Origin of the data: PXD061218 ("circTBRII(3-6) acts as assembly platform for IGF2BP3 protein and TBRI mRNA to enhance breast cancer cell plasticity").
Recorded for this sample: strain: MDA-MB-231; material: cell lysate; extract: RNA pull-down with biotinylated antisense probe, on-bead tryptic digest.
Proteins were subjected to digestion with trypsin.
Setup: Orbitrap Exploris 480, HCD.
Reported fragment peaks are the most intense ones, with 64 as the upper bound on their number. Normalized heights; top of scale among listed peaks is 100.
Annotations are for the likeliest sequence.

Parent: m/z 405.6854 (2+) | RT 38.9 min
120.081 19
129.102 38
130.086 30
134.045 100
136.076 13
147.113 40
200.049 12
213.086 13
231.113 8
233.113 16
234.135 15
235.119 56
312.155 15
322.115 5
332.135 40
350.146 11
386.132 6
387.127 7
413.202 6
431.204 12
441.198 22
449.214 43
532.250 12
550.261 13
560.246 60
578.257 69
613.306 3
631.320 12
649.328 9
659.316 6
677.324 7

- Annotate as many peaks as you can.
  y1 +D at 134.05, y2 +V at 233.11, b2 +HP at 235.12, b3 +D at 350.15, b4 +V at 449.21, b5 +E at 578.26, b6 +V at 677.32, b3-H2O at 332.14, b4-H2O at 431.20, b5-H2O at 560.25, b6-H2O at 659.32, a5 at 550.26, a6 at 649.33, PD internal at 213.09, PDV internal at 312.16, PDVE internal at 441.20

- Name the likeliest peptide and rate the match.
  HPDVEVD 98%

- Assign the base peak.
  The signal at m/z 134.045 corresponds to y1, namely the last residue (D), charge 1+.